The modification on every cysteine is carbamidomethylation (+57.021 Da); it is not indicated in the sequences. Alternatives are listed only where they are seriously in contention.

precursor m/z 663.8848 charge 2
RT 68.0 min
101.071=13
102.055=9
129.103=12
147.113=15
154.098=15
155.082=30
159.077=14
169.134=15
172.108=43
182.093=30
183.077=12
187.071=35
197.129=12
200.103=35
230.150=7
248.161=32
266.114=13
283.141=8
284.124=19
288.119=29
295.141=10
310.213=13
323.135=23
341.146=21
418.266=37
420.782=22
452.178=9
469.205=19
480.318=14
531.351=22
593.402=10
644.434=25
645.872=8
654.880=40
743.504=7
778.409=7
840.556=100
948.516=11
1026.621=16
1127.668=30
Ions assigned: 147.113 y1 +K; 248.161 y2 +T; 418.266 y4 +GI; 531.351 y5 +L; 644.434 y6 +L; 743.504 y7 +V; 840.556 y8 +P; 420.782 y8++; 1026.621 y10 +GE; 1127.668 y11 +T; 200.103 b2 +QA; 129.103 y1-H2O; 230.150 y2-H2O; 182.093 b2-H2O; 183.077 b2-NH3; 283.141 b3-H2O; 284.124 b3-NH3; 341.146 b4-NH3; 469.205 b5-H2O; 778.409 b8-H2O; 948.516 b10-H2O; 101.071 a1; 172.108 a2; 654.880 parent-H2O++; 159.077 int(TG); 169.134 int(PV-CO); 187.071 int(GE); 197.129 int(PV); 288.119 int(TGE); 310.213 int(PVL); 480.318 int(PVLLG); 593.402 int(PVLLGI); 102.055 imm E
Plausible peptides:
- QATGEPVLLGITK (confident, 99%)
Bond coverage: 9 of 12; Source protein: DNA-directed RNA polymerase subunit beta' (rpoC, A1B017); Residues: 1294-1306; Stretches of unproven order: Q1-A2, G4-E5, G10-I11

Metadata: Taxonomy: Paracoccus denitrificans PD1222. Experimental condition: strain: PD1222; material: cells; time: mid-exponential phase; extract: SDS lysate, tryptic peptides (SP3). Digestion: trypsin. Which instrument? Q Exactive.